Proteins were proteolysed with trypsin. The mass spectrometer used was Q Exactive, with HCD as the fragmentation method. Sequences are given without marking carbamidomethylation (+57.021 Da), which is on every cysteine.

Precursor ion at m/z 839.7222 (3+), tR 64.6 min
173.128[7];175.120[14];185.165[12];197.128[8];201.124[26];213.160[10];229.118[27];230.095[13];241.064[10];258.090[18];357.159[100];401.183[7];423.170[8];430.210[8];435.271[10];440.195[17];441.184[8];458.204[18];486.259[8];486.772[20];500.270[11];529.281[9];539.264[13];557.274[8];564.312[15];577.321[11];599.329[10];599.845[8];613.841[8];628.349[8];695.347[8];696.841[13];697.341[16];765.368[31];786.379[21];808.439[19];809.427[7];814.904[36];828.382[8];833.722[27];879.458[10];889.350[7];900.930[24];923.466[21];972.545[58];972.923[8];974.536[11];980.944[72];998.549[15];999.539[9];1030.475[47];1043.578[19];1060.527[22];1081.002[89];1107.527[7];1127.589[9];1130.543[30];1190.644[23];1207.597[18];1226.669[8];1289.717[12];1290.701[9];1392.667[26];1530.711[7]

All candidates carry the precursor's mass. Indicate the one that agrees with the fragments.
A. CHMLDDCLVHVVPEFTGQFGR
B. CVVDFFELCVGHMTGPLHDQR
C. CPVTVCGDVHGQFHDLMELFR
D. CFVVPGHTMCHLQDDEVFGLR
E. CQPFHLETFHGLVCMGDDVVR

C, peptide CPVTVCGDVHGQFHDLMELFR. Series b and y, matched ions: 1 for A, 2 for B, 22 for C, 1 for D and 1 for E.

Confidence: almost certain, 99%
What each peak is: 173.128 (internal VT-CO), 175.120 (y1+), 197.128 (internal PV), 201.124 (internal VT), 229.118 (internal DL), 230.095 (a2+), 258.090 (b2+), 357.159 (b3+), 430.210 (a4+), 435.271 (y3+), 440.195 (b4-H2O+), 458.204 (b4+), 529.281 (a5+), 539.264 (b5-H2O+), 557.274 (b5+), 564.312 (y4+), 695.347 (y5+), 696.841 (y11++), 697.341 (y11++ isotope), 765.368 (y12++), 786.379 (y20+++), 808.439 (y6+), 814.904 (y13++), 833.722 (p-H2O+++), 889.350 (b8+), 900.930 (y15++), 923.466 (y7+), 980.944 (y16++), 1030.475 (y17++), 1060.527 (y8+), 1081.002 (y18++), 1130.543 (y19++), 1207.597 (y9+), 1392.667 (y11+)